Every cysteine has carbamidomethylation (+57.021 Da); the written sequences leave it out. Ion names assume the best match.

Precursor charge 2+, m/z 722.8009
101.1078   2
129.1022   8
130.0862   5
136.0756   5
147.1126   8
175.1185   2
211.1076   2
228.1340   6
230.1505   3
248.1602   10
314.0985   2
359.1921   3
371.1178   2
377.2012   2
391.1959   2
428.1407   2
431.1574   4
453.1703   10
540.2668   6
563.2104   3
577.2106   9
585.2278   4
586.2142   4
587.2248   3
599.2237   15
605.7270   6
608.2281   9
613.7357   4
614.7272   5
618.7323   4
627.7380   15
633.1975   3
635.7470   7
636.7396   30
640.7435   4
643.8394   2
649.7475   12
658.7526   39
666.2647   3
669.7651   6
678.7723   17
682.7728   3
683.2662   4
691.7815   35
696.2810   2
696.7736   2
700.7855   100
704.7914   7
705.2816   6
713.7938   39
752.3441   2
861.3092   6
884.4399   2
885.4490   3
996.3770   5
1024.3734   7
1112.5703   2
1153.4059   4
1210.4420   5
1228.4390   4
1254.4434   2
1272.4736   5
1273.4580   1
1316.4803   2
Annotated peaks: y_1 147.1126 | y_2 248.1602 | y_3 377.2012 | y_4 540.2668 | y_10++ 666.2647 | b_2 228.1340 | b_3 391.1959 | y_1-H2O 129.1022 | y_1-NH3 130.0862 | y_2-H2O 230.1505 | y_3-H2O 359.1921 | b_2-NH3 211.1076 | p-H2O++ 713.7938 | imm(K) 101.1078 | imm(Y) 136.0756
Best match: LNYYTPDYETK and a calcium ion in place of two protons (+37.947 Da), position not fixed by the fragments (75%)
Measured neutral mass: 1443.587 Da

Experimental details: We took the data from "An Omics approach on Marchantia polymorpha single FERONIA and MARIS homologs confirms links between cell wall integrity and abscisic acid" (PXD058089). Source organism: Marchantia polymorpha. Sample conditions: run type: fraction series; material: thallus with rhizoids; pooled conditions: Tak-1, Tak-2, Mpfer-1, Mpmri-1; extract: strong cation exchange fractionation; fraction: SCX fraction 5. The digesting enzyme was trypsin. Precursors were fragmented using HCD; instrument: Q Exactive Plus.